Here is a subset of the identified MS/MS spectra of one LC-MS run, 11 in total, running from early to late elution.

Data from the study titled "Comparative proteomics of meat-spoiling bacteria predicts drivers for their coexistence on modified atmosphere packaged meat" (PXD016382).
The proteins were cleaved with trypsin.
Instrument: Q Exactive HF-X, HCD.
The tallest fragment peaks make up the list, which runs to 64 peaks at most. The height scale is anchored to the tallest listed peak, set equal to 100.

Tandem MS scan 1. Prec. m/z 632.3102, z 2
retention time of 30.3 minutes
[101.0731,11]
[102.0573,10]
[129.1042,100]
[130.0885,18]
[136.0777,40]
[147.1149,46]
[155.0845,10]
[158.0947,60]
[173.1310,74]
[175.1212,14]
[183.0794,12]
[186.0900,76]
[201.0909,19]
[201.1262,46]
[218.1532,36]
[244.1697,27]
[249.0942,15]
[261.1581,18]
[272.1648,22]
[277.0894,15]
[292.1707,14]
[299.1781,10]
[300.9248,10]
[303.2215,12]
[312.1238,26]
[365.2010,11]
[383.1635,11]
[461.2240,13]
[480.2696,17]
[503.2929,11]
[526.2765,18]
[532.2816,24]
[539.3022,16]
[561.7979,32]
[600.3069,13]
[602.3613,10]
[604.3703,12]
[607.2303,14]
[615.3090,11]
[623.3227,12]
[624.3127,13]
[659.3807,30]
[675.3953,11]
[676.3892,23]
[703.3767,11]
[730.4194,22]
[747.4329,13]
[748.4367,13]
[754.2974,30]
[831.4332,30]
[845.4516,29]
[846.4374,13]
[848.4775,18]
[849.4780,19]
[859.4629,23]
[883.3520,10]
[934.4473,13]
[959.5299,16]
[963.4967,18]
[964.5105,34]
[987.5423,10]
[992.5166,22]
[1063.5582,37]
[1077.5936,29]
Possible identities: {"M[Oxidation]EQEGAVELNK": 0.90}
Formula: C51H86N14O21S
Share of listed intensity explained: 21%
Cleavages seen: 7 of 10
Neutral mass: 1262.606 Da
Identified fragments:
| m/z | ion |
|---|---|
| 101.07 | imm. Q |
| 102.06 | imm. E |
| 129.10 | y1-H2O |
| 130.09 | y1-NH3 |
| 147.11 | y1 |
| 249.09 | a2 |
| 261.16 | y2 |
| 277.09 | b2 |
| 503.29 | y4 |
| 600.31 | p-CH4SO 2+ |
| 602.36 | y5 |
| 730.42 | y7 |
| 859.46 | y8 |
Further peaks fit a co-eluting peptide: TVAFGEPSKEAK/2 at m/z 632.34, with b2 201.13, y2 218.15, b3 272.16, y6 659.38, y8 845.45, y9 992.52, y10 1063.56

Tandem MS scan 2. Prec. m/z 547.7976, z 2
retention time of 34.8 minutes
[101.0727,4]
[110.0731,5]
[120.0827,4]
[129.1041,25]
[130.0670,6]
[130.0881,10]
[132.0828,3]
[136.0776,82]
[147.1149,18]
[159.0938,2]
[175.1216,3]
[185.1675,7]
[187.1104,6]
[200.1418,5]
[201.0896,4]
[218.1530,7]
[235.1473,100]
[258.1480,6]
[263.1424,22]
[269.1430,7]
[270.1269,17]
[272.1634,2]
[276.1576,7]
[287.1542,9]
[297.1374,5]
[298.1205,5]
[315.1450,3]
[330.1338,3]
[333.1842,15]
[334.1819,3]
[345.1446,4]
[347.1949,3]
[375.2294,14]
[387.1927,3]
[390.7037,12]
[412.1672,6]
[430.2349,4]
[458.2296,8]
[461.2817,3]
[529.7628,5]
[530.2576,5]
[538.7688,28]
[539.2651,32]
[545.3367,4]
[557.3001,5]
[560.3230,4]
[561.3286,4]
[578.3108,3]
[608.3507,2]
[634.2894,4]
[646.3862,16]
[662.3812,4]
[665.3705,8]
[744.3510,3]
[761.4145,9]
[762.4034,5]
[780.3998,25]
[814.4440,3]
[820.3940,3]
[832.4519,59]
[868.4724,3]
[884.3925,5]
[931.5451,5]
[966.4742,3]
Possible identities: {"YVADTGIVEK": 0.99}
Formula: C49H79N11O17
Share of listed intensity explained: 55%
Cleavages seen: 7 of 9
Neutral mass: 1093.581 Da
Identified fragments:
| m/z | ion |
|---|---|
| 129.10 | y1-H2O |
| 130.09 | y1-NH3 |
| 136.08 | imm. Y |
| 147.11 | y1 |
| 235.15 | a2 |
| 258.15 | y2-H2O |
| 263.14 | b2 |
| 272.16 | TGI internal |
| 276.16 | y2 |
| 334.18 | b3 |
| 345.14 | ADTG internal |
| 375.23 | y3 |
| 387.19 | VADT internal |
| 545.34 | y5 |
| 646.39 | y6 |
| 761.41 | y7 |
| 814.44 | y8-H2O |
| 832.45 | y8 |

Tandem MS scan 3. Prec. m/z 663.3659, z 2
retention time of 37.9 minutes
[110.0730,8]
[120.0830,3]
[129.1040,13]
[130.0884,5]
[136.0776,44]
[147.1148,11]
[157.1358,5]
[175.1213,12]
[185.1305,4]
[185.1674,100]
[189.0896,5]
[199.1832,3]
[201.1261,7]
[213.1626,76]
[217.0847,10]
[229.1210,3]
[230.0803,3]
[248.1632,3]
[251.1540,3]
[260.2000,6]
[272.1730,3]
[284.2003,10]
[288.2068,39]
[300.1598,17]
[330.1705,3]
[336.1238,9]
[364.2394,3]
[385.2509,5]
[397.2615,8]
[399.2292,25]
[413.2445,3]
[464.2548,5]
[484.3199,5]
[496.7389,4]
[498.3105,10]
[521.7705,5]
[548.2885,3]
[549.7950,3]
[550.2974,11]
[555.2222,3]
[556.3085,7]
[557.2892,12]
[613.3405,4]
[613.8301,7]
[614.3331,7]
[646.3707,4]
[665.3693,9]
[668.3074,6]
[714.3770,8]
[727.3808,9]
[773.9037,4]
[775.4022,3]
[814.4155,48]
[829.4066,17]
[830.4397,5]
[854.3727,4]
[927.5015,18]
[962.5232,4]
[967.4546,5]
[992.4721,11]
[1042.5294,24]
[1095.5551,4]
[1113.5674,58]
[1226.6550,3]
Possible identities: {"VLADISNDTHLK": 0.99}
Formula: C57H96N16O20
Share of listed intensity explained: 69%
Cleavages seen: 11 of 11
Neutral mass: 1324.717 Da
Identified fragments:
| m/z | ion |
|---|---|
| 110.07 | imm. H |
| 129.10 | y1-H2O |
| 130.09 | y1-NH3 |
| 147.11 | y1 |
| 157.14 | LA-CO internal |
| 185.13 | LA internal |
| 185.17 | a2 |
| 189.09 | DT-CO internal |
| 201.13 | IS internal |
| 213.16 | b2 |
| 217.08 | DT internal |
| 229.12 | DI internal |
| 230.08 | ND internal |
| 251.15 | HL internal |
| 260.20 | y2 |
| 284.20 | b3 |
| 300.16 | LAD internal |
| 397.26 | y3 |
| 399.23 | b4 |
| 413.24 | LADI internal |
| 464.25 | y8 2+ |
| 498.31 | y4 |
| 521.77 | y9 2+ |
| 557.29 | y10 2+ |
| 613.34 | y5 |
| 613.83 | y11 2+ |
| 614.33 | y11 2+ 13C |
| 727.38 | y6 |
| 814.42 | y7 |
| 927.50 | y8 |
| 1042.53 | y9 |
| 1095.56 | y10-H2O |
| 1113.57 | y10 |
| 1226.66 | y11 |

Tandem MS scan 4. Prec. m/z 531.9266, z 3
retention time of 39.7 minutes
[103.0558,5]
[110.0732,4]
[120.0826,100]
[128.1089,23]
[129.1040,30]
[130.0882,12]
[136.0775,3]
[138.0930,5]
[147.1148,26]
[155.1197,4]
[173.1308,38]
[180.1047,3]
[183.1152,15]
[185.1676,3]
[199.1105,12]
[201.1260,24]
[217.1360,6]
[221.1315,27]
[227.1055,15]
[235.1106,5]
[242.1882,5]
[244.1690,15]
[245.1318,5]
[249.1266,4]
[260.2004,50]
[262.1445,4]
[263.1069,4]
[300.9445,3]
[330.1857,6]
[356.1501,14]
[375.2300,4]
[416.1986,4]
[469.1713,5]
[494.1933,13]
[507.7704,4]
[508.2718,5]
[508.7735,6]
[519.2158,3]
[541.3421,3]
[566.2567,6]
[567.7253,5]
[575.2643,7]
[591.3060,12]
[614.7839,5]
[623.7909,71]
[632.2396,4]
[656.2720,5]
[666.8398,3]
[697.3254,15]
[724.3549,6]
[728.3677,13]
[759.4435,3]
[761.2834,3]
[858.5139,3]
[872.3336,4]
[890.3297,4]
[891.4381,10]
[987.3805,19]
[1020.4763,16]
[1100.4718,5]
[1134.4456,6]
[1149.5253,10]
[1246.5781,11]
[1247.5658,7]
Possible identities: {"VTFPEEYHSEDLK": 0.99}
Formula: C72H104N16O25
Share of listed intensity explained: 77%
Cleavages seen: 10 of 12
Neutral mass: 1592.758 Da
Identified fragments:
| m/z | ion |
|---|---|
| 110.07 | imm. H |
| 120.08 | imm. F |
| 129.10 | y1-H2O |
| 130.09 | y1-NH3 |
| 136.08 | imm. Y |
| 147.11 | y1 |
| 173.13 | a2 |
| 183.12 | b2-H2O |
| 199.11 | PE-CO internal |
| 201.13 | b2 |
| 217.14 | FP-CO internal |
| 221.13 | TF-CO internal |
| 227.11 | PE internal |
| 242.19 | y2-H2O |
| 245.13 | FP internal |
| 249.13 | TF internal |
| 260.20 | y2 |
| 330.19 | b3-H2O |
| 356.15 | PEE internal |
| 375.23 | y3 |
| 416.20 | y10 3+ |
| 469.17 | HSED internal |
| 519.22 | PEEY internal |
| 566.26 | y9-H2O 2+ |
| 575.26 | y9 2+ |
| 591.31 | y5 |
| 614.78 | y10-H2O 2+ |
| 623.79 | y10 2+ |
| 656.27 | PEEYH internal |
| 697.33 | y11 2+ |
| 728.37 | y6 |
| 891.44 | y7 |
| 1020.48 | y8 |
| 1149.53 | y9 |
| 1246.58 | y10 |

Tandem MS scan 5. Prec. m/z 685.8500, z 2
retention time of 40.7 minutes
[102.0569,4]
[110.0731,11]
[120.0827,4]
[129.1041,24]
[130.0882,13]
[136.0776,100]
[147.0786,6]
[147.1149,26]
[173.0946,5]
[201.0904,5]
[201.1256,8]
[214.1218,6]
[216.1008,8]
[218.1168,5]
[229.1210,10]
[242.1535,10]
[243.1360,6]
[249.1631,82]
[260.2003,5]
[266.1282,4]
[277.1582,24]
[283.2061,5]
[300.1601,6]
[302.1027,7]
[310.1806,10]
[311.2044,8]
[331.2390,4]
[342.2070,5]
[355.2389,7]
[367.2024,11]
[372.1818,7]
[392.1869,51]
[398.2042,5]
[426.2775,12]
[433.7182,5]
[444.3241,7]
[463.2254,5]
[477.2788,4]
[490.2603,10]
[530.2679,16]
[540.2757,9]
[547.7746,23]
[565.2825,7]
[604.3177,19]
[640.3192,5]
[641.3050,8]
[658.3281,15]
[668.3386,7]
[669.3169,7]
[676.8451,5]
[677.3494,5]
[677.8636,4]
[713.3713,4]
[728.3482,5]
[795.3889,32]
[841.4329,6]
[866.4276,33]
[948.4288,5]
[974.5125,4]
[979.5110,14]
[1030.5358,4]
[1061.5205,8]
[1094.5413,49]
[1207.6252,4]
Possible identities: {"YLDLAHQYGYK": 0.99}
Formula: C65H91N15O18
Share of listed intensity explained: 77%
Cleavages seen: 10 of 10
Neutral mass: 1369.685 Da
Identified fragments:
| m/z | ion |
|---|---|
| 110.07 | imm. H |
| 129.10 | y1-H2O |
| 130.09 | y1-NH3 |
| 136.08 | imm. Y |
| 147.11 | y1 |
| 201.13 | LD-CO internal |
| 229.12 | LD internal |
| 249.16 | a2 |
| 266.13 | HQ internal |
| 277.16 | b2 |
| 300.16 | DLA internal |
| 310.18 | y2 |
| 342.21 | LDL internal |
| 367.20 | y3 |
| 392.19 | b3 |
| 433.72 | y7 2+ |
| 490.26 | y8 2+ |
| 530.27 | y4 |
| 547.77 | y9 2+ |
| 604.32 | y10 2+ |
| 641.31 | y5-NH3 |
| 658.33 | y5 |
| 676.85 | p-H2O 2+ |
| 677.35 | p-H2O 2+ 13C |
| 713.37 | b6 |
| 795.39 | y6 |
| 841.43 | b7 |
| 866.43 | y7 |
| 979.51 | y8 |
| 1061.52 | b9 |
| 1094.54 | y9 |
| 1207.63 | y10 |

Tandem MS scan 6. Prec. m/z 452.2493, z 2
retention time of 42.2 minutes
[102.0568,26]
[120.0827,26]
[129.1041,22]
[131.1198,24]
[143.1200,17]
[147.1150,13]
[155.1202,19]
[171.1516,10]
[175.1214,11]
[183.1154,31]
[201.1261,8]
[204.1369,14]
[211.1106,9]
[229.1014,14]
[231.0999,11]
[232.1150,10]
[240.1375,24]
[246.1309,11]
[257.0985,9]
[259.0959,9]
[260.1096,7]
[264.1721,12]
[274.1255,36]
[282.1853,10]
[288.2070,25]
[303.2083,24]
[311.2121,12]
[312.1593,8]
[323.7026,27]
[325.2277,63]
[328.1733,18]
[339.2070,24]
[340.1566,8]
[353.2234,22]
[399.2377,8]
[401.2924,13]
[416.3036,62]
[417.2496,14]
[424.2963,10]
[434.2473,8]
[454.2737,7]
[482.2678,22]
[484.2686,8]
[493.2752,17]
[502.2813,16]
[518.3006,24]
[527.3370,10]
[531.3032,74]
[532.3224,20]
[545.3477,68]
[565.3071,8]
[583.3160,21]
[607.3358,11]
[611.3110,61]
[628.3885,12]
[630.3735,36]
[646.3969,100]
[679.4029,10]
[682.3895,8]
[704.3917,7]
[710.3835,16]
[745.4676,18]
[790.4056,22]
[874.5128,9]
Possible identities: {"IC[Carbamidomethyl]VPMVGK": 0.99}
Formula: C39H70N10O10S2
Share of listed intensity explained: 19%
Cleavages seen: 7 of 7
Neutral mass: 902.484 Da
Identified fragments:
| m/z | ion |
|---|---|
| 129.10 | y1-H2O |
| 147.12 | y1 |
| 204.14 | y2 |
| 246.13 | a2 |
| 274.13 | b2 |
| 303.21 | y3 |
| 434.25 | y4 |
| 531.30 | y5 |
| 630.37 | y6 |
| 790.41 | y7 |

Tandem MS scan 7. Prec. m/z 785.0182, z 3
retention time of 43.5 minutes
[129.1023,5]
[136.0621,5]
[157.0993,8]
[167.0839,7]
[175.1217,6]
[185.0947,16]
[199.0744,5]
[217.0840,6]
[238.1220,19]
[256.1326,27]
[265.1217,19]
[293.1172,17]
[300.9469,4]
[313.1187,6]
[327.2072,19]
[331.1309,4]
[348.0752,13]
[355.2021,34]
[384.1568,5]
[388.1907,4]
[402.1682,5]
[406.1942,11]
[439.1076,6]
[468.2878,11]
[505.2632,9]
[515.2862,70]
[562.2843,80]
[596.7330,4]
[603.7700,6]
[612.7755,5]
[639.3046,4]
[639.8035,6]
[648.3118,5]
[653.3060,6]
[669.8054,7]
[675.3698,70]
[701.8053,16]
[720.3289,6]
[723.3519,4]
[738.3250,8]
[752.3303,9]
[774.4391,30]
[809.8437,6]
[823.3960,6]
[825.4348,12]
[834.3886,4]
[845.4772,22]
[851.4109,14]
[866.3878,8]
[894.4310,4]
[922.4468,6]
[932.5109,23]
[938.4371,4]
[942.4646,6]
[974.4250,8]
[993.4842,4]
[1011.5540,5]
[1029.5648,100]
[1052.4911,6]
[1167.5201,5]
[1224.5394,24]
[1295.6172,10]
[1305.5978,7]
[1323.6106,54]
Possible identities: {"EYLSELDTPIGDGDHGM[Oxidation]NM[Oxidation]AR": 0.90}
Formula: C96H149N27O38S2
Share of listed intensity explained: 12%
Cleavages seen: 8 of 20
Neutral mass: 2352.033 Da
Identified fragments:
| m/z | ion |
|---|---|
| 175.12 | y1 |
| 265.12 | a2 |
| 293.12 | b2 |
| 388.19 | b3-H2O |
| 596.73 | y11 2+ |
| 669.81 | y13-CH4SO 2+ |
| 701.81 | y13 2+ |
| 720.33 | y14-CH4SO 2+ |
| 752.33 | y14 2+ |
| 809.84 | y15 2+ |
| 834.39 | y16-CH4SO 2+ |
| 866.39 | y16 2+ |
| 974.43 | y18 2+ |

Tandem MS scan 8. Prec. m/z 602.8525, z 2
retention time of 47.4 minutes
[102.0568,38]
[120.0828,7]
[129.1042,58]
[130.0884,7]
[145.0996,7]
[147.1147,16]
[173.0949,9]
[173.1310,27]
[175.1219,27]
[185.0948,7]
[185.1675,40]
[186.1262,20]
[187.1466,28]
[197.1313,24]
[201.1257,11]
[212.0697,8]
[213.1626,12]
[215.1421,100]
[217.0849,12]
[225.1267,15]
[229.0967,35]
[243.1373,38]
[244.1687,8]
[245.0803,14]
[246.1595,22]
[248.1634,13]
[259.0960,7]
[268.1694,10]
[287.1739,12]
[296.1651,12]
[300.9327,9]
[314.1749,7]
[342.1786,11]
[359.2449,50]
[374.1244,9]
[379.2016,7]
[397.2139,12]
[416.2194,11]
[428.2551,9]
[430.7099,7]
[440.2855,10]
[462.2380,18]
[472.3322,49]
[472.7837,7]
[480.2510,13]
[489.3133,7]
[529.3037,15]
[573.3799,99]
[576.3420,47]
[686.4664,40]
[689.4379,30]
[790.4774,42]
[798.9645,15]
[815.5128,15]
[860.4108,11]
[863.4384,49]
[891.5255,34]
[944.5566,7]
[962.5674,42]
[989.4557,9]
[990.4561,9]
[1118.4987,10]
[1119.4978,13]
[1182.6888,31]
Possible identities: {"ELATTISQLTK": 0.99}
Formula: C52H93N13O19
Share of listed intensity explained: 36%
Cleavages seen: 7 of 10
Neutral mass: 1203.690 Da
Identified fragments:
| m/z | ion |
|---|---|
| 102.06 | a1 |
| 129.10 | y1-H2O |
| 130.09 | y1-NH3 |
| 147.11 | y1 |
| 215.14 | a2 |
| 225.13 | b2-H2O |
| 243.14 | b2 |
| 248.16 | y2 |
| 296.17 | b3-H2O |
| 314.17 | b3 |
| 397.21 | b4-H2O |
| 472.78 | y9-H2O 2+ |
| 489.31 | y4 |
| 576.34 | y5 |
| 790.48 | y7 |
| 891.53 | y8 |
| 944.56 | y9-H2O |
| 962.57 | y9 |
Further peaks fit a co-eluting peptide: TGKELSEDEELTILAR/3 at m/z 601.99, with y1 175.12, y2 246.16, b3 287.17, y3 359.24, b4 416.22, y4 472.33, b5 529.30, y5 573.38, y6 686.47, y7 815.51, b8 860.41, b9 989.46, b10 1118.50

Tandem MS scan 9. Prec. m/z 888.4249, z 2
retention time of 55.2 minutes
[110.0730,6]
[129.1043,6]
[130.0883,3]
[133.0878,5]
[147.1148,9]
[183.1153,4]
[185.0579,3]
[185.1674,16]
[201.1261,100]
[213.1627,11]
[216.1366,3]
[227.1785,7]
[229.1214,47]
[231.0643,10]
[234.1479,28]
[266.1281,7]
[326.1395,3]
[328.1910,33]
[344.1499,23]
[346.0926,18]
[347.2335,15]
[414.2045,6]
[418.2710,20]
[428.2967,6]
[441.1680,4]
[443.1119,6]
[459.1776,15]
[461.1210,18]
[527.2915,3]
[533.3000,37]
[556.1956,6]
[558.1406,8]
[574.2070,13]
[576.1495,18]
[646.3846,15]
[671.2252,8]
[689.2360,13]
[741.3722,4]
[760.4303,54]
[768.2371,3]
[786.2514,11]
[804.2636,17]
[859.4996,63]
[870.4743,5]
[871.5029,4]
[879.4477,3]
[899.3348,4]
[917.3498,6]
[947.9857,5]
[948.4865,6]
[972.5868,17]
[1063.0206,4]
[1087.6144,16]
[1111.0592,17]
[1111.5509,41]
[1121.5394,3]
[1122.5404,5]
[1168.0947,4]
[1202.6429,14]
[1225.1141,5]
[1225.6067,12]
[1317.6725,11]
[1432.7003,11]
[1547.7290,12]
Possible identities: {"DLDDDDDIVNIDALSK": 0.99}
Formula: C73H118N18O33
Share of listed intensity explained: 79%
Cleavages seen: 14 of 15
Neutral mass: 1774.835 Da
Identified fragments:
| m/z | ion |
|---|---|
| 129.10 | y1-H2O |
| 130.09 | y1-NH3 |
| 147.11 | y1 |
| 185.17 | IV-CO internal |
| 201.13 | a2 |
| 213.16 | IV internal |
| 216.14 | y2-H2O |
| 229.12 | b2 |
| 231.06 | DD internal |
| 234.15 | y2 |
| 326.14 | b3-H2O |
| 328.19 | DIV internal |
| 344.15 | b3 |
| 346.09 | DDD internal |
| 347.23 | y3 |
| 414.20 | NIDA internal |
| 418.27 | y4 |
| 441.17 | b4-H2O |
| 459.18 | b4 |
| 461.12 | DDDD internal |
| 533.30 | y5 |
| 556.20 | b5-H2O |
| 574.21 | b5 |
| 646.38 | y6 |
| 671.23 | b6-H2O |
| 689.24 | b6 |
| 760.43 | y7 |
| 786.25 | b7-H2O |
| 804.26 | b7 |
| 859.50 | y8 |
| 899.33 | b8-H2O |
| 917.35 | b8 |
| 972.59 | y9 |
| 1087.61 | y10 |
| 1202.64 | y11 |
| 1317.67 | y12 |
| 1432.70 | y13 |
| 1547.73 | y14 |

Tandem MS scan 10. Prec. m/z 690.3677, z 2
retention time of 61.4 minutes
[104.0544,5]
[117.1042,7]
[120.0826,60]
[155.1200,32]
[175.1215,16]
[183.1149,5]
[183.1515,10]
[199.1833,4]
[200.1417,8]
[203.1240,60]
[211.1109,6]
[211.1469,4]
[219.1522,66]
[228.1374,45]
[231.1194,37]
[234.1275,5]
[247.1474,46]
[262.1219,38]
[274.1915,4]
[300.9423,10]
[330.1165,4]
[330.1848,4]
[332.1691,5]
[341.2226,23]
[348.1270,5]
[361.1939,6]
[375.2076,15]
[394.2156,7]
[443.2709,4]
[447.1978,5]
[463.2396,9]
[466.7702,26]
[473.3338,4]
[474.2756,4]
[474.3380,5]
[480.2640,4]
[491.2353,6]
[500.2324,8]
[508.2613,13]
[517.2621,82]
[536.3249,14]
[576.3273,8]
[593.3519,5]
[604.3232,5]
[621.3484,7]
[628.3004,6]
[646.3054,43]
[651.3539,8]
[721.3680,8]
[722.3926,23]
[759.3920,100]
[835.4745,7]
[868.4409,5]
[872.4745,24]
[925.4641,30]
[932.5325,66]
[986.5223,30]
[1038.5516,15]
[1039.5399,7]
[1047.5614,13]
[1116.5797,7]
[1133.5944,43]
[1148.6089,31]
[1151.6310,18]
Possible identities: {"FVFNILEPMNR": 0.99}
Formula: C64H98N16O16S
Share of listed intensity explained: 59%
Cleavages seen: 7 of 10
Neutral mass: 1378.721 Da
Identified fragments:
| m/z | ion |
|---|---|
| 104.05 | imm. M |
| 120.08 | imm. F |
| 175.12 | y1 |
| 200.14 | NI-CO internal |
| 219.15 | a2 |
| 228.14 | NI internal |
| 234.13 | FN-CO internal |
| 247.15 | b2 |
| 262.12 | FN internal |
| 341.22 | NIL internal |
| 361.19 | VFN internal |
| 375.21 | FNI internal |
| 394.22 | b3 |
| 474.28 | VFNI internal |
| 480.26 | a4 |
| 491.24 | b4-NH3 |
| 500.23 | y4-NH3 |
| 508.26 | b4 |
| 517.26 | y4 |
| 593.35 | a5 |
| 604.32 | b5-NH3 |
| 621.35 | b5 |
| 628.30 | y5-H2O |
| 646.31 | y5 |
| 759.39 | y6 |
| 872.47 | y7 |
| 986.52 | y8 |
| 1133.59 | y9 |
Further peaks fit a co-eluting peptide: VMTDPIADFLTR/2 at m/z 689.87, with b2 231.12, b3 332.17, b4 447.20, y4 536.32, y5 651.35, y6 722.39, y7 835.47, y8 932.53, y9 1047.56, y10 1148.61

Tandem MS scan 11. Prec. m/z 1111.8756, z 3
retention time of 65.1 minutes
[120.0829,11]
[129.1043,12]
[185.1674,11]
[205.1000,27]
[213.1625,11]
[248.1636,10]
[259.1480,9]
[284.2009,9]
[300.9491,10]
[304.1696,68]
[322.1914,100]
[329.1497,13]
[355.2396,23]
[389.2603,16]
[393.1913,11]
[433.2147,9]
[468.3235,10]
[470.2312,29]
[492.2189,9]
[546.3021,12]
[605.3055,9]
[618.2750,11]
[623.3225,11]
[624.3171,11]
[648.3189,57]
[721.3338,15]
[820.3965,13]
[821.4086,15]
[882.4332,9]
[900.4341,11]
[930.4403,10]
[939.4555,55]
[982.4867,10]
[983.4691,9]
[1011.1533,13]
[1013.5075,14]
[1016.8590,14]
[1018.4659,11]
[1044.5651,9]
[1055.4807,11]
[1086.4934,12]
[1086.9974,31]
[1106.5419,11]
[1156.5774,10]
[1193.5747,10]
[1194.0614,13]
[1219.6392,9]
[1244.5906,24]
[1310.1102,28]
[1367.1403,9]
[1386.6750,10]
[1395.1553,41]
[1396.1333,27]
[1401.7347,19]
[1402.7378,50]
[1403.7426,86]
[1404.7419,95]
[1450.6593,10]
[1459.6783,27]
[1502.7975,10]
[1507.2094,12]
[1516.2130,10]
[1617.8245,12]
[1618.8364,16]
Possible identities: {"FGVIEGLMTTIHAYTGDQMTLDGPHPGGDFR": 0.90}
Formula: C147H221N39O46S2
Share of listed intensity explained: 32%
Cleavages seen: 9 of 30
Neutral mass: 3332.605 Da
Identified fragments:
| m/z | ion |
|---|---|
| 120.08 | imm. F |
| 205.10 | b2 |
| 304.17 | b3 |
| 322.19 | y2 |
| 393.19 | y7 2+ |
| 470.23 | y9 2+ |
| 546.30 | b5 |
| 648.32 | y6 |
| 882.43 | y8 |
| 939.46 | y9 |
| 1086.49 | y20 2+ |
| 1450.66 | y27-NH3 2+ |
| 1507.21 | y28-NH3 2+ |